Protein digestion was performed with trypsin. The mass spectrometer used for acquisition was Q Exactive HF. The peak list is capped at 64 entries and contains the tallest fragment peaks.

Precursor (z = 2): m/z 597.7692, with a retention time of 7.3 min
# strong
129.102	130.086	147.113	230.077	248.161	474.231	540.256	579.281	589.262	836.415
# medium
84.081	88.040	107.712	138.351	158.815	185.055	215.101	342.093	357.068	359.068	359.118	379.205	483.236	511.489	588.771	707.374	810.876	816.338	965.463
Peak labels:
84.081 → imm. K-NH3
88.040 → a1
129.102 → y1-H2O
130.086 → y1-NH3
147.113 → y1
230.077 → b2
248.161 → y2
342.093 → b3-NH3
359.118 → b3
379.205 → y3
474.231 → y8-H2O^2
483.236 → y8^2
540.256 → y9^2
579.281 → y5
589.262 → prec-NH3^2
707.374 → y6
816.338 → b7
836.415 → y7
965.463 → y8
Possible peptides:
1. DNEEKAEMTK | 99%
Elemental formula: C47H79N13O21S
Monoisotopic mass: 1193.5234 Da
Mass error: +0.4 ppm
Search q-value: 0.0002
Precursor neutral mass: 1193.524 Da
Order not fixed by the main ion series: A6-E7